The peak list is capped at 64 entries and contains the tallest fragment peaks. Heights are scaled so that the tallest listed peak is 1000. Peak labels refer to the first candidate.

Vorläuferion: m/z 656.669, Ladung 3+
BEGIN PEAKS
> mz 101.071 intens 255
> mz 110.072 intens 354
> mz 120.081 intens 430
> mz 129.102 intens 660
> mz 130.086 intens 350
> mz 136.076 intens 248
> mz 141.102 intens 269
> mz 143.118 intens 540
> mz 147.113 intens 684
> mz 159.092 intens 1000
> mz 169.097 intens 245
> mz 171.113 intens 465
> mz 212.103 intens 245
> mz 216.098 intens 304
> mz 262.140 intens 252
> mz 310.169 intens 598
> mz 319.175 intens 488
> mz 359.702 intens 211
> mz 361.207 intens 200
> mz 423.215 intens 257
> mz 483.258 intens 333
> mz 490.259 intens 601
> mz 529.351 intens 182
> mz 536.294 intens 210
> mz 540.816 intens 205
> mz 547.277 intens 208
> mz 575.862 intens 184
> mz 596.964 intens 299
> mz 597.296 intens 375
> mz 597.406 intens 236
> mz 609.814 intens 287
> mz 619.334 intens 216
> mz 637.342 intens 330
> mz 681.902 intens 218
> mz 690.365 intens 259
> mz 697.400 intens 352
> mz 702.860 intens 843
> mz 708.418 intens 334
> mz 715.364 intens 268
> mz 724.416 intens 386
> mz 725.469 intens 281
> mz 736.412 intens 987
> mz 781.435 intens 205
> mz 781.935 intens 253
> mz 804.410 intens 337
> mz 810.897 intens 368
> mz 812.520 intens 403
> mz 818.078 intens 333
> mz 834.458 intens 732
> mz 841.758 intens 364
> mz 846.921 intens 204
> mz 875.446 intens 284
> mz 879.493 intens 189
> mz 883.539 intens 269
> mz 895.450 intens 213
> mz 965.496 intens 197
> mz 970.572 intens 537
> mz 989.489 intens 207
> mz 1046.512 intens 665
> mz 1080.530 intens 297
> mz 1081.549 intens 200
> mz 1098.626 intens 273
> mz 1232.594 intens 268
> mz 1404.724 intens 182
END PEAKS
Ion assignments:
  147.11 y1
  262.14 y2
  361.21 y3
  690.37 y6
  804.41 y7
  875.45 y8
  989.49 y9
  1046.51 y10
  1232.59 y11
  423.22 b3
  536.29 b4
  637.34 b5
  319.18 b5^2+
  736.41 b6
  490.26 b8^2+
  547.28 b9^2+
  129.10 y1-H2O
  130.09 y1-NH3
  619.33 b5-H2O
  310.17 b5-H2O^2+
  359.70 b6-H2O^2+
  708.42 a6
  110.07 imm H
  159.09 imm W
Top candidate: REHLTVWGNANSEIVDK
Assignment confidence: secure, 99%
Close rivals: none
Modified residues: none; Elemental formula: C85H134N26O28; Calculated monoisotopic mass: 1966.9861 Da; Bonds covered: 12 of 16; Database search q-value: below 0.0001; Organism: Mus musculus; Stretches of unproven order: R1-H3, S12-I14

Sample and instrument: The material is from Mus musculus. Recorded for this sample: strain: C57BL/10J; extract: SDS lysate, MED FASP LysC and trypsin digest. Peptides were generated by digestion with trypsin. Recorded with HCD fragmentation (instrument: Q Exactive HF).